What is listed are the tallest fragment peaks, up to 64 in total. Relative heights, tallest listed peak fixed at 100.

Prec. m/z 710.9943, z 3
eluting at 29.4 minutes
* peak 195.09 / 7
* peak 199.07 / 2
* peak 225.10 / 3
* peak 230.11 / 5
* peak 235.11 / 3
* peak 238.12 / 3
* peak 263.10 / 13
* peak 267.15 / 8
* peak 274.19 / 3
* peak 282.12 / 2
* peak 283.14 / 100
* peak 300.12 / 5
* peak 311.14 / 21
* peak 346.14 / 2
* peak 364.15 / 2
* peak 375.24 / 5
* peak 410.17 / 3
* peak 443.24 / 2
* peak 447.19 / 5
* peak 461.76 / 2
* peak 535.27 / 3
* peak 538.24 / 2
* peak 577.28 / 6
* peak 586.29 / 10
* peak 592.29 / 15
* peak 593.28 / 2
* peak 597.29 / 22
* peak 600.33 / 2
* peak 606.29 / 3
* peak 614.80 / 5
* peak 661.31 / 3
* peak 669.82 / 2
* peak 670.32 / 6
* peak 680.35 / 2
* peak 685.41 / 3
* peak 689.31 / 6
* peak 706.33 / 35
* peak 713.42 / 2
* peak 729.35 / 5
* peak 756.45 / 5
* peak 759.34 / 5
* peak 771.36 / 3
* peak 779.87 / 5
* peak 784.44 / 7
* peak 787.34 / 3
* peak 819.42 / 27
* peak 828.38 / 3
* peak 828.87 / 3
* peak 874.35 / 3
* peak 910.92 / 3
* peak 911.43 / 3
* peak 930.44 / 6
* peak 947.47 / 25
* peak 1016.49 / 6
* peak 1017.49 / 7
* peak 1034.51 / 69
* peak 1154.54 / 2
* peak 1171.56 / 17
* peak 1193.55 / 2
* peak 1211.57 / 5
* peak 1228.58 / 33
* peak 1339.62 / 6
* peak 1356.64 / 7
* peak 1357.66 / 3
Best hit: YFFDTTQGHSQINGC[Carbamidomethyl]TVR (prob. 99%)
Backbone bonds with an ion: 14 of 17 | Observed mass: 2129.961 Da
Fragment assignments:
* peak 195.09 / 7 internal GH
* peak 199.07 / 2 ?
* peak 225.10 / 3 internal HS
* peak 230.11 / 5 internal TQ
* peak 235.11 / 3 internal FD-CO
* peak 238.12 / 3 ?
* peak 263.10 / 13 internal FD
* peak 267.15 / 8 ?
* peak 274.19 / 3 y2
* peak 282.12 / 2 ?
* peak 283.14 / 100 a2
* peak 300.12 / 5 ?
* peak 311.14 / 21 b2
* peak 346.14 / 2 internal FDT-H2O
* peak 364.15 / 2 internal FDT
* peak 375.24 / 5 y3
* peak 410.17 / 3 internal FFD
* peak 443.24 / 2 ?
* peak 447.19 / 5 ?
* peak 461.76 / 2 ?
* peak 535.27 / 3 y4
* peak 538.24 / 2 ?
* peak 577.28 / 6 y10-H2O²⁺
* peak 586.29 / 10 y10²⁺
* peak 592.29 / 15 y5
* peak 593.28 / 2 ?
* peak 597.29 / 22 ?
* peak 600.33 / 2 ?
* peak 606.29 / 3 ?
* peak 614.80 / 5 y11²⁺
* peak 661.31 / 3 ?
* peak 669.82 / 2 y12-H2O²⁺
* peak 670.32 / 6 y12-NH3²⁺
* peak 680.35 / 2 ?
* peak 685.41 / 3 ?
* peak 689.31 / 6 y6-NH3
* peak 706.33 / 35 y6
* peak 713.42 / 2 ?
* peak 729.35 / 5 y13²⁺
* peak 756.45 / 5 ?
* peak 759.34 / 5 ?
* peak 771.36 / 3 y14-NH3²⁺
* peak 779.87 / 5 y14²⁺
* peak 784.44 / 7 ?
* peak 787.34 / 3 ?
* peak 819.42 / 27 y7
* peak 828.38 / 3 y15-H2O²⁺
* peak 828.87 / 3 y15-NH3²⁺
* peak 874.35 / 3 ?
* peak 910.92 / 3 y16²⁺
* peak 911.43 / 3 ?
* peak 930.44 / 6 y8-NH3
* peak 947.47 / 25 y8
* peak 1016.49 / 6 y9-H2O
* peak 1017.49 / 7 y9-H2O+i
* peak 1034.51 / 69 y9
* peak 1154.54 / 2 y10-NH3
* peak 1171.56 / 17 y10
* peak 1193.55 / 2 ?
* peak 1211.57 / 5 y11-NH3
* peak 1228.58 / 33 y11
* peak 1339.62 / 6 y12-NH3
* peak 1356.64 / 7 y12
* peak 1357.66 / 3 ?

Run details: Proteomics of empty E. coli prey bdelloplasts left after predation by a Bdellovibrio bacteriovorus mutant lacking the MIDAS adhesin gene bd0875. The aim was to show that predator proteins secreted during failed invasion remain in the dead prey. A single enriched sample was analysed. Conditions of this sample: organism: Escherichia coli prey with Bdellovibrio bacteriovorus predator; strain: B. bacteriovorus HD100 Δbd0875 on E. coli S17-1; material: empty bdelloplasts enriched by Percoll gradient; genotype: predator deletion of bd0875 (MIDAS adhesin). The sample was digested using trypsin. Setup: Q Exactive, HCD.